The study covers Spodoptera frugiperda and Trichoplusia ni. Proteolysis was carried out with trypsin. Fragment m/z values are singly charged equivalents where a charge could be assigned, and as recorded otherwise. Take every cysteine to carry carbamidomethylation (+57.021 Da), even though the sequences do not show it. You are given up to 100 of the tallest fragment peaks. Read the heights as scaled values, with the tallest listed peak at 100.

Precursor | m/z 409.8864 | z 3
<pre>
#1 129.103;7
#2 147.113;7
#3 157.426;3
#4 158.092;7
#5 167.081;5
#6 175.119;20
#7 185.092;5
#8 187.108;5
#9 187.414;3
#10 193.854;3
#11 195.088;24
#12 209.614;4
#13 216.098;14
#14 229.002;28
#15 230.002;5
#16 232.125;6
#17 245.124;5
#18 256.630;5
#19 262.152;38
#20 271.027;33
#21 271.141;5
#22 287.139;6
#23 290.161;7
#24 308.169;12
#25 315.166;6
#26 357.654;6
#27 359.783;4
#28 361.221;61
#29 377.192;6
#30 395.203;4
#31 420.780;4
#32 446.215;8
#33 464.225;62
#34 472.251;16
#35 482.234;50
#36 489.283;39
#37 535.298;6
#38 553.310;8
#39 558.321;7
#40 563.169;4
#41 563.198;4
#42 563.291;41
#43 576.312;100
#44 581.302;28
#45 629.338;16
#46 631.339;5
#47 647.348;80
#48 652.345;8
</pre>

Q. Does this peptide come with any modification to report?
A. None to report.

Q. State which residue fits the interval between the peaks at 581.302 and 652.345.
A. A residue mass of 71.037, that of alanine (A), matches the observed gap of 71.043.

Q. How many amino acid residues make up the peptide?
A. Residue count: 12.

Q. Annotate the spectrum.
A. 175.119 is y1, 262.152 is y2, 361.221 is y3, 489.283 is y4, 576.312 is y5, 647.348 is y6, 195.088 is b2, 308.169 is b3, 395.203 is b4, 482.234 is b5, 581.302 is b6, 652.345 is b7, 158.092 is y1-NH3, 245.124 is y2-NH3, 472.251 is y4-NH3, 629.338 is y6-H2O, 315.166 is y6-H2O^2+, 290.161 is b3-H2O, 377.192 is b4-H2O, 464.225 is b5-H2O, 563.291 is b6-H2O, 553.310 is a6, 187.108 is SV internal, 216.098 is SQ internal

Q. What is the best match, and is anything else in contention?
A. HGLSSVASQVSR
Confidence: near certain

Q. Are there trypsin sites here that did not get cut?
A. No missed sites.

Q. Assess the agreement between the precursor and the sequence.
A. The m/z calculates to 409.8862, so the error is +0.5 ppm.

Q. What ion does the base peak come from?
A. At m/z 576.312 the ion is y5, which denotes the last 5 residues (SQVSR), charge 1+.